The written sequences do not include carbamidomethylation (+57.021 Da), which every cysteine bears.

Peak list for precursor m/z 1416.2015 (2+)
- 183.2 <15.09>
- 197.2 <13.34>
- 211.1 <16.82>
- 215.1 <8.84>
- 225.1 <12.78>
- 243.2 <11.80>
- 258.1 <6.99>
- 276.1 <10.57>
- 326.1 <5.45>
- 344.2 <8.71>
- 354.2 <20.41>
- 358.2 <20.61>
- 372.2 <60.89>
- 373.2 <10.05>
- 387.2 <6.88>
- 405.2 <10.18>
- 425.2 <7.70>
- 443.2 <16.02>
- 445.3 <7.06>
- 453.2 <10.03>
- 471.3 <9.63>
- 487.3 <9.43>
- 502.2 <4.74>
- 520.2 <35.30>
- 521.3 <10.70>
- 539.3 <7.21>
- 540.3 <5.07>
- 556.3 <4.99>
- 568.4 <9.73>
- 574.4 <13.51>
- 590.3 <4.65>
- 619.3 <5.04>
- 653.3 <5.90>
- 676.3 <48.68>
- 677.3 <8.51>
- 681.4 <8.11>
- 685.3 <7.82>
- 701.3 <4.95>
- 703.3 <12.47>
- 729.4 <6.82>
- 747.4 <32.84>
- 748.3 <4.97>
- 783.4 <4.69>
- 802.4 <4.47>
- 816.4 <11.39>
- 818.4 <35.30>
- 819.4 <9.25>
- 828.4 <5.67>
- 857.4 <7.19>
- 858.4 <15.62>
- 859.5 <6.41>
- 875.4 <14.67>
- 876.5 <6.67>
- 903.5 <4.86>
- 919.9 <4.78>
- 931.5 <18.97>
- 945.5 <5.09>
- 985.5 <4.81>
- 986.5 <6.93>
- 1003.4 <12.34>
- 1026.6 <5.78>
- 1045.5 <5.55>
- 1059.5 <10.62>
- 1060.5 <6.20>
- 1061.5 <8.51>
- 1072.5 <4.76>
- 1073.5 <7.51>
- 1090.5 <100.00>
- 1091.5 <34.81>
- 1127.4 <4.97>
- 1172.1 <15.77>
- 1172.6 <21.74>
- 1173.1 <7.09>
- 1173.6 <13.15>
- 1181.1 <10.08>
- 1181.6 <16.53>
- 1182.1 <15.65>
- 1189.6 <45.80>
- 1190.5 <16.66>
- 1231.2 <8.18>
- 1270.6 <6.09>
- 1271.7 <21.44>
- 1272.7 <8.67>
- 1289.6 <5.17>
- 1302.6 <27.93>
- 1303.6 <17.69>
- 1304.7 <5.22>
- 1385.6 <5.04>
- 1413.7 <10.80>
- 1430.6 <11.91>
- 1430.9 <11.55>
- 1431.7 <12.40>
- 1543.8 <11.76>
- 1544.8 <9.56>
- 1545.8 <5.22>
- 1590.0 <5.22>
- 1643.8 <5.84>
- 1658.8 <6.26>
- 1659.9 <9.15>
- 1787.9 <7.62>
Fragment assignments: 276.1 [y2 +EK], 405.2 [y3 +E], 520.2 [y4 +D], 619.3 [y5 +V], 676.3 [y6 +G], 747.4 [y7 +A], 875.4 [y8 +Q], 1003.4 [y9 +Q], 1090.5 [y10 +S], 1189.6 [y11 +V], 1302.6 [y12 +L], 1543.8 [y14 +IQ], 1658.8 [y15 +D], 1787.9 [y16 +E], 1181.6 [y21 2+], 243.2 [b2 +EL], 372.2 [b3 +E], 471.3 [b4 +V], 568.4 [b5 +P], 681.4 [b6 +I], 828.4 [b7 +F], 1173.6 [b10 +SEE], 258.1 [y2-H2O], 387.2 [y3-H2O], 502.2 [y4-H2O], 729.4 [y7-H2O], 857.4 [y8-H2O], 858.4 [y8-NH3], 985.5 [y9-H2O], 986.5 [y9-NH3], 1072.5 [y10-H2O], 1073.5 [y10-NH3], 1413.7 [y13-NH3], 1172.1 [y21-H2O 2+], 225.1 [b2-H2O], 354.2 [b3-H2O], 453.2 [b4-H2O], 1026.6 [b9-H2O], 1270.6 [b11-H2O], 215.1 [a2], 344.2 [a3], 443.2 [a4], 373.2 [b3 M+1], 521.3 [y4 M+1], 677.3 [y6 M+1], 748.3 [y7 M+1], 859.5 [y8-NH3 M+1], 876.5 [y8 M+1], 1091.5 [y10 M+1], 1190.5 [y11 M+1], 1303.6 [y12 M+1], 1544.8 [y14 M+1]
Peptide: ELEVPIFSEEDIQLVSQQAGVDEEK
How sure: 99%
Other candidates: -
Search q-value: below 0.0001; Observed mass: 2830.388 Da; Residues the ladder does not order: E1-L2, S8-E9, I12-Q13, E24-K25

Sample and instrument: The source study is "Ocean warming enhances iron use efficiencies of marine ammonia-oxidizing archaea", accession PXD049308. The sample comes from Nitrosopumilus maritimus SCM1. Digestion: trypsin. MS/MS acquired on Orbitrap Fusion. Low-resolution MS/MS; allow 0.5 m/z on fragment masses.